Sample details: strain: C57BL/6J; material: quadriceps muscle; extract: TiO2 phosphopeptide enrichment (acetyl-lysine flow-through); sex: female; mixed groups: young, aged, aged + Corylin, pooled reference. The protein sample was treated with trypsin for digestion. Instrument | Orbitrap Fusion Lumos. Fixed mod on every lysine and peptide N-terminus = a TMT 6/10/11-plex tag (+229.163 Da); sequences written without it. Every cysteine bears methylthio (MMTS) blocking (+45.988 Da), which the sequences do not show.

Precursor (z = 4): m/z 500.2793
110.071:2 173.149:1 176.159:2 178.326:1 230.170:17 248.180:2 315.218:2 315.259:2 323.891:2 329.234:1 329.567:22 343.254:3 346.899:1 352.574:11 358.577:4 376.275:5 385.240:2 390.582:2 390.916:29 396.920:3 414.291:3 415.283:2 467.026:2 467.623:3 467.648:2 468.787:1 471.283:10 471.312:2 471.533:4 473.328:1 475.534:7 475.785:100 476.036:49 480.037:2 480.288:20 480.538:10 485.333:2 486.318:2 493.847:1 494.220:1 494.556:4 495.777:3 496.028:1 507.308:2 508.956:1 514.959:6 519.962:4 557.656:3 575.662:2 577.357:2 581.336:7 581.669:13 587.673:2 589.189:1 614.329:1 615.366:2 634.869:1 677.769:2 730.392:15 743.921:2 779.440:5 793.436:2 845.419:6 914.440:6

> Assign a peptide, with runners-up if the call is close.
LAGSGDDS(ph)PKRK
Conf.: 0.99
Other contenders: n/a

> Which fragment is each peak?
  475.785 precursor-H3PO4++++
  476.036 precursor-H3PO4++++ isotope
  329.567 y4+++
  230.170 cleaved tag
  730.392 b6
  845.419 b7
  914.440 b8-H3PO4
  779.440 y11-H3PO4++
  376.275 y1
  343.254 b1
  414.291 b2
  495.777 precursor-H2O++++
  485.333 y4-NH3++
  471.312 b3
  743.921 y10-H3PO4++
  315.259 a1
  615.366 b5
  496.028 precursor-NH3++++
  493.847 y4++